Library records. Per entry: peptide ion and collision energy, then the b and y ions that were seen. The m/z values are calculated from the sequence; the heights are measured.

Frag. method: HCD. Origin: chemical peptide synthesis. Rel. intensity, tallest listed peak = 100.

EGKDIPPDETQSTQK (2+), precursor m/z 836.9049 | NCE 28
* 1358.643|3 = y12
* 1243.616|4 = y11
* 1130.532|100 = y10
* 1033.480|6 = y9
* 821.400|2 = y7
* 772.384|1 = y14(2+)
* 743.873|3 = y13(2+)
* 640.330|3 = b6
* 565.770|3 = y10(2+)
* 543.277|49 = b5
* 430.193|12 = b4
* 315.166|2 = b3

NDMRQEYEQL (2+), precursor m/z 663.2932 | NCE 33
* 1194.484|21 = b9
* 1096.509|8 = y8
* 1066.426|93 = b8
* 937.383|60 = b7
* 809.368|15 = y6
* 774.320|100 = b6
* 645.277|10 = b5
* 533.717|7 = b8(2+)
* 517.219|17 = b4
* 387.664|9 = b6(2+)
* 260.160|13 = y2
* 230.077|20 = b2
* 132.102|13 = y1

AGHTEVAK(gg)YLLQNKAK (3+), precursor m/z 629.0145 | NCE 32
* 1184.606|5 = b10
* 1071.522|8 = b9
* 977.578|61 = y8
* 908.458|24 = b8
* 878.989|8 = y14(2+)
* 814.515|63 = y7
* 810.459|28 = y13(2+)
* 759.936|8 = y12(2+)
* 701.430|100 = y6
* 695.414|9 = y11(2+)
* 666.321|52 = b7
* 645.880|9 = y10(2+)
* 610.362|20 = y9(2+)
* 595.283|45 = b6
* 592.807|8 = b10(2+)
* 588.346|48 = y5
* 536.265|12 = b9(2+)
* 496.215|32 = b5
* 489.293|9 = y8(2+)
* 460.288|28 = y4
* 454.733|15 = b8(2+)
* 407.761|7 = y7(2+)
* 367.172|18 = b4
* 351.219|5 = y6(2+)
* 346.245|14 = y3
* 266.125|37 = b3
* 218.150|15 = y2
* 147.113|27 = y1
* 129.066|3 = b2

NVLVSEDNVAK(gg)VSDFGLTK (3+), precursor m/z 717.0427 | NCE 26
* 1723.850|1 = y15
* 1507.775|2 = y13
* 1392.748|3 = y12
* 1278.705|4 = y11
* 1179.637|30 = y10
* 1108.600|15 = y9
* 1041.521|1 = b10
* 970.484|2 = b9
* 968.505|100 = y17(2+)
* 911.963|62 = y16(2+)
* 894.942|1 = b16(2+)
* 871.416|2 = b8
* 866.462|32 = y8
* 862.429|70 = y15(2+)
* 818.912|8 = y14(2+)
* 767.393|35 = y7
* 757.373|6 = b7
* 754.391|7 = y13(2+)
* 696.878|6 = y12(2+)
* 680.361|8 = y6
* 642.346|2 = b6
* 639.856|2 = y11(2+)
* 590.322|7 = y10(2+)
* 565.334|13 = y5
* 554.803|5 = y9(2+)
* 513.303|1 = b5
* 426.271|8 = b4
* 418.266|7 = y4
* 361.245|2 = y3
* 327.203|39 = b3
* 248.160|6 = y2
* 214.119|55 = b2
* 147.113|4 = y1

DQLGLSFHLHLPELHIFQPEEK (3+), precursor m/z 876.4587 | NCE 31
* 1600.848|7 = b14
* 1366.700|28 = y11
* 1261.669|7 = b11
* 1192.642|18 = y20(2+)
* 1148.585|9 = b10
* 1136.100|17 = y19(2+)
* 1051.047|6 = y17(2+)
* 1027.521|7 = y8
* 890.462|20 = y7
* 869.457|7 = b15(2+)
* 865.467|8 = y14(2+)
* 777.378|22 = y6
* 744.386|7 = b13(2+)
* 683.854|9 = y11(2+)
* 635.327|22 = y10(2+)
* 630.309|4 = y5
* 514.264|8 = y8(2+)
* 502.251|56 = y4
* 414.198|7 = b4
* 357.177|6 = b3
* 276.155|14 = y2
* 244.093|100 = b2
* 147.113|13 = y1